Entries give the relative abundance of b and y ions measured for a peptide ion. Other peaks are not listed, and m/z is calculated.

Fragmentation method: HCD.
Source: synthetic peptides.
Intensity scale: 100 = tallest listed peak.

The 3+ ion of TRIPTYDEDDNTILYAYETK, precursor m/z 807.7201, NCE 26
pk 887.45 100 <y7>
pk 774.37 77 <y6>
pk 711.31 59 <b12(2+)>
pk 1000.53 38 <y8>
pk 611.30 32 <y5>
pk 540.27 23 <y4>
pk 371.24 14 <b3>
pk 767.85 14 <b13(2+)>
pk 847.43 14 <b7>
pk 732.40 12 <b6>
pk 1421.62 12 <b12>
pk 660.79 11 <b11(2+)>
pk 1206.53 11 <b10>
pk 248.16 10 <y2>
pk 377.20 10 <y3>
pk 569.34 10 <b5>
pk 976.47 10 <b8>
pk 147.11 5 <y1>
pk 824.40 5 <b14(2+)>
pk 1091.50 5 <b9>
pk 444.23 4 <y7(2+)>
pk 905.93 4 <b15(2+)>
pk 1101.58 4 <y9>
pk 258.16 3 <b2>

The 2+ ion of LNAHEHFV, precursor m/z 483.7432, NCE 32
pk 702.33 100 <b6>
pk 402.21 77 <y3>
pk 228.13 66 <b2>
pk 265.15 64 <y2>
pk 739.35 54 <y6>
pk 853.40 49 <y7>
pk 565.27 48 <b5>
pk 351.67 44 <b6(2+)>
pk 427.20 40 <y7(2+)>
pk 668.32 40 <y5>
pk 334.66 29 <y5(2+)>
pk 531.26 29 <y4>
pk 436.23 21 <b4>
pk 118.09 20 <y1>
pk 370.18 18 <y6(2+)>
pk 425.20 14 <b7(2+)>
pk 299.17 9 <b3>

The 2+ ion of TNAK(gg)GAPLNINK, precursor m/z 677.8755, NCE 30
pk 826.48 100 <y8>
pk 698.42 74 <y6>
pk 216.10 29 <b2>
pk 261.16 28 <y2>
pk 570.33 27 <y10(2+)>
pk 1068.62 18 <y9>
pk 534.81 15 <y9(2+)>
pk 769.46 15 <y7>
pk 287.14 14 <b3>
pk 488.28 14 <y4>
pk 529.27 14 <b4>
pk 657.33 14 <b6>
pk 1139.65 13 <y10>
pk 374.24 10 <y3>
pk 147.11 7 <y1>
pk 867.47 5 <b8>
pk 1094.60 5 <b10>
pk 981.51 4 <b9>
pk 586.29 3 <b5>
pk 627.35 3 <y11(2+)>
pk 601.37 2 <y5>
pk 1208.64 2 <b11>

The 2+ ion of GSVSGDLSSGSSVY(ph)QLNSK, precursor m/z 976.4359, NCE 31
pk 1336.58 100 <y12>
pk 1249.55 83 <y11>
pk 1162.51 71 <y10>
pk 832.36 53 <y6>
pk 1018.46 48 <y8>
pk 348.19 42 <y3>
pk 461.27 34 <y4>
pk 234.14 27 <y2>
pk 331.16 27 <b4>
pk 1105.49 27 <y9>
pk 589.33 25 <y5>
pk 931.43 21 <y7>
pk 1449.66 21 <y13>
pk 503.21 16 <b6>
pk 244.13 9 <b3>
pk 1621.71 7 <y15>
pk 616.29 6 <b7>
pk 1564.69 6 <y14>
pk 145.06 4 <b2>